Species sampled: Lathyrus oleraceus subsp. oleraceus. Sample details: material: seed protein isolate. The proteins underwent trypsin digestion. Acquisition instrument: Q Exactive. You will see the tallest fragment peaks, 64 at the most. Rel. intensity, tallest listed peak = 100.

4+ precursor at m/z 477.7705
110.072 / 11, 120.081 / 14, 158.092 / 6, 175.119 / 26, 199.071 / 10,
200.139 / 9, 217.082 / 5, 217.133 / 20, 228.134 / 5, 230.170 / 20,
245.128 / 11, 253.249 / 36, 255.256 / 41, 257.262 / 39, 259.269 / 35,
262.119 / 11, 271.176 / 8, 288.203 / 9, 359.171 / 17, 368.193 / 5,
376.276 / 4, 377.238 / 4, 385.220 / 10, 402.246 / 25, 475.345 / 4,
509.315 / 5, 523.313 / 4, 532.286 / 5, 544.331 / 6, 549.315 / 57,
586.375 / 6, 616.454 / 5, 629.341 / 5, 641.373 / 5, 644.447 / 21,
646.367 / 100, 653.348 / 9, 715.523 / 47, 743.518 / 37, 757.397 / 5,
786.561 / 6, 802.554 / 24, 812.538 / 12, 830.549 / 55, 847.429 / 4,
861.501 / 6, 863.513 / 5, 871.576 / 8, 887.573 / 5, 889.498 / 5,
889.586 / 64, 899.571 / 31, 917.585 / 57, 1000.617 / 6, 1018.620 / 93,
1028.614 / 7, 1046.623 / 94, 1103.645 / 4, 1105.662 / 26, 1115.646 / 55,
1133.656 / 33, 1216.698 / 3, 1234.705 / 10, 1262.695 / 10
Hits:
1. [+229.1629]-K[+229.1629]GVSSESEPFNLR [0.99]
Modifications: a TMT 6/10/11-plex tag on the N-terminus and a TMT 6/10/11-plex tag on K1 | Formula: C78[13C]8H140N20[15N]2O26 | Calculated monoisotopic mass: 1907.0518 Da | Explained intensity: 73% | Neutral mass: 1907.053 Da
Labelled peaks:
175.119: y1
288.203: y2
402.246: y3
549.315: y4
646.367: y5
644.447: b2
743.518: b3
830.549: b4
917.585: b5
1046.623: b6
1133.656: b7
1262.695: b8
158.092: y1-NH3
271.176: y2-NH3
385.220: y3-NH3
532.286: y4-NH3
629.341: y5-NH3
757.397: y6-H2O
812.538: b4-H2O
899.571: b5-H2O
1028.614: b6-H2O
1115.646: b7-H2O
616.454: a2
715.523: a3
802.554: a4
889.586: a5
1105.662: a7
1234.705: a8
199.071: int SE-H2O
200.139: int NL-CO
217.082: int SE
217.133: int PF-CO
228.134: int NL
245.128: int PF
262.119: int FN
359.171: int PFN
120.081: immonium F
230.170: intact tag